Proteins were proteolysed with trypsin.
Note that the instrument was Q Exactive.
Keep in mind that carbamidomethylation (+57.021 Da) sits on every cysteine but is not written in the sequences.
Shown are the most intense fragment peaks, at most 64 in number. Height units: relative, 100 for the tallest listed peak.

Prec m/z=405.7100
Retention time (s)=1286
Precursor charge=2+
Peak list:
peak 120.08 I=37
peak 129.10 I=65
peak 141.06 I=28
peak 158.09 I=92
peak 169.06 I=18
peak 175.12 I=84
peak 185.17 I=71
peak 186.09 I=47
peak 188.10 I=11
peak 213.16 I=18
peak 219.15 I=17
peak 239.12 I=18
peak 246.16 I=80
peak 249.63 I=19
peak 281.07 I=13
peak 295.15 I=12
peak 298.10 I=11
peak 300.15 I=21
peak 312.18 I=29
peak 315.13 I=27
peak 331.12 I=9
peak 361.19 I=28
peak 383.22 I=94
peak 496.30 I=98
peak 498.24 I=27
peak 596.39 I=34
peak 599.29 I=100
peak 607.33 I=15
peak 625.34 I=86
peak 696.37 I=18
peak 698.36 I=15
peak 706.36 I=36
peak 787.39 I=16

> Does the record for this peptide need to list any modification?
No, nothing to report.

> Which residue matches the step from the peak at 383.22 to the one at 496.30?
Gap of 113.08 observed, consistent with residue mass 113.08 for leucine or isoleucine (L/I).

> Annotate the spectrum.
y1 +R = 175.12, y2 +H = 312.18, y3 +A = 383.22, y4 +I = 496.30, y5 +E = 625.34, y6 +A = 696.37, b2 +NA = 186.09, b3 +E = 315.13, y2-NH3 = 295.15, y5-H2O = 607.33, b2-NH3 = 169.06, b3-NH3 = 298.10, a2 = 158.09

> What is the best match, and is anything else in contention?
NAEIAHR (prob. 90%)

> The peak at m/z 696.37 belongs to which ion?
For m/z 696.37, the assignment is y6: the last 6 residues (AEIAHR), charge 1+.

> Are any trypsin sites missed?
Missed sites: 0.

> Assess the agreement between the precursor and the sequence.
Error in ppm: -11.0 (calculated m/z 405.7145).

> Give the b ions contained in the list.
b2 and b3.